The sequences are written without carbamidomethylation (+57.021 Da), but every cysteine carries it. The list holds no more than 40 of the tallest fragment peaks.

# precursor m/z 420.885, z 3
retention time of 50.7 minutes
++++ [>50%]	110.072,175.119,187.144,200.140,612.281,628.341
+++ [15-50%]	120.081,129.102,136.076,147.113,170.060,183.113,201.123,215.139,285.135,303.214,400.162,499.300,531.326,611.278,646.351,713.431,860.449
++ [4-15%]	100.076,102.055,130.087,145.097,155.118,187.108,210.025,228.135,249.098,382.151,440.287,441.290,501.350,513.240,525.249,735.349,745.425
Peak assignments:
m/z 102.055: immonium E
m/z 145.097: a2
m/z 175.119: y1
m/z 200.140: y3-NH3^2
m/z 303.214: y2
m/z 531.326: y4
m/z 628.341: y5-H2O
m/z 646.351: y5
m/z 745.425: y6
m/z 860.449: y7
ID: ATEVDVDDIKR (very strong, 99%)
Molecular formula: C52H89N15O21
Share of listed intensity explained: 31%
Backbone bonds with an ion: 6 of 10
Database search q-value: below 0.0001
Protein: RuvB-like helicase (DPMN_053631, A0A9D4CNQ9)
Position in protein: 417-427
Precursor neutral mass: 1259.633 Da

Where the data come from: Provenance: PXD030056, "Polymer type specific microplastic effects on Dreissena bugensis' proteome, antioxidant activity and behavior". Source organism: Dreissena rostriformis bugensis. Recorded for this sample: material: digestive gland. Proteins were proteolysed with trypsin. The data come from Q Exactive HF-X.